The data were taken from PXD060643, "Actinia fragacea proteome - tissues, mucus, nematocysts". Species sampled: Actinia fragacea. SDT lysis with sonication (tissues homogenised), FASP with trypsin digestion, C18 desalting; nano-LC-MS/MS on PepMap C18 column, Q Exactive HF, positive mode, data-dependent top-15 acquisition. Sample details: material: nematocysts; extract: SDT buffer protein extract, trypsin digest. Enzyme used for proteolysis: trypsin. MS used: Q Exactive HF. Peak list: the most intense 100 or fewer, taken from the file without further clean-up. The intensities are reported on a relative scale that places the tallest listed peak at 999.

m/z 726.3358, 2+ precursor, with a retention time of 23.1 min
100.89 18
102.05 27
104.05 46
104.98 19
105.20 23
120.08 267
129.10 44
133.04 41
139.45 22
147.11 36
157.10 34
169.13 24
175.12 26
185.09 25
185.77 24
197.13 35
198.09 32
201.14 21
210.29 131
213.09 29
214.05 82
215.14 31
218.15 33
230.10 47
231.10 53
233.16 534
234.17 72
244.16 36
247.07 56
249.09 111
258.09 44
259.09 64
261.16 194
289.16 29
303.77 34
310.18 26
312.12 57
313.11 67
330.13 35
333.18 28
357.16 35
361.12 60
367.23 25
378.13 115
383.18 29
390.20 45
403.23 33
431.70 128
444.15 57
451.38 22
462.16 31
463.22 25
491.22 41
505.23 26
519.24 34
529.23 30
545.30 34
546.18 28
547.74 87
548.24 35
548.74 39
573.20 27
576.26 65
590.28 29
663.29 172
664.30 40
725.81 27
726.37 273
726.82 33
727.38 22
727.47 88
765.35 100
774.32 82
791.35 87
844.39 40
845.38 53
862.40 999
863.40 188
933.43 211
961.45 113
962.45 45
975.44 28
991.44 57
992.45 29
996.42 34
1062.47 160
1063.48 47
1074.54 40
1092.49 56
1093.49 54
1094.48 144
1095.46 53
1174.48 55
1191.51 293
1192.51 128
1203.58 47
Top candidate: FIEEAAQSNEDAK
Conf.: very strong, 99%
Mods: none
Formula: C61H94N16O25
Calculated mass: 1450.6576 Da
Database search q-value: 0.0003
From protein: tRNA (uracil(54)-C(5))-methyltransferase (LOC116304821, A0A6P8ITD0)
Annotation: y1 147.11 | y2 218.15 | y3 333.18 | y5 576.26 | y6 663.29 | y7 791.35 | y8 862.40 | y8++ 431.70 | y9 933.43 | y10 1062.47 | y11 1191.51 | b2 261.16 | b3 390.20 | b4 519.24 | b5 590.28 | y1-H2O 129.10 | y7-NH3 774.32 | y8-H2O 844.39 | y8-NH3 845.38 | y11-NH3 1174.48 | a2 233.16 | EE-CO internal 231.10 | EE internal 259.09 | EEA-H2O internal 312.12 | EEA internal 330.13 | E immonium 102.05 | F immonium 120.08 | a2 isotope 234.17 | y6 isotope 664.30 | y8 isotope 863.40 | y10 isotope 1063.48 | y11 isotope 1192.51